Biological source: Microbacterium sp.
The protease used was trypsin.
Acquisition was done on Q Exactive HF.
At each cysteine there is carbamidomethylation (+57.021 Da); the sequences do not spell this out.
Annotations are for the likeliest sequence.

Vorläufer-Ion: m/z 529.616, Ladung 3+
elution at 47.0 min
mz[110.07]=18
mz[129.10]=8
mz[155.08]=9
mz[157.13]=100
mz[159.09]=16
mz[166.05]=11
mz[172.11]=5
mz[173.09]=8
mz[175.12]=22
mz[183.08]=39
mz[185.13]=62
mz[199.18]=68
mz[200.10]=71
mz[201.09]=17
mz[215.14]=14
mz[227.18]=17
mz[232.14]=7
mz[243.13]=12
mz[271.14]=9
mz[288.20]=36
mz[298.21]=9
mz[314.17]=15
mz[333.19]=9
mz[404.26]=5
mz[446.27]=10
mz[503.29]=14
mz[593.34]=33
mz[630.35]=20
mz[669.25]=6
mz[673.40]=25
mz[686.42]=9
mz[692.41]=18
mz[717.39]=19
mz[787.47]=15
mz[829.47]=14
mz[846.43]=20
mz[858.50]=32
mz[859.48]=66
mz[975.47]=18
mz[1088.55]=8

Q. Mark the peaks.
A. y1 +R at 175.12, y2 +G at 232.14, y3 +T at 333.19, y4 +I at 446.27, y5 +F at 593.34, y6 +V at 692.41, y7 +H at 829.47, b2 +LI at 227.18, a2 at 199.18, imm H at 110.07

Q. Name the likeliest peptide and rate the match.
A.
* LIEDTGEHVFITGR | 0.90
Probably co-isolated: AQATGIIDLR [z=2] - b2 at 200.10, b3 at 271.14, y2 at 288.20, y6 at 686.42, y7 at 787.47, y8 at 858.50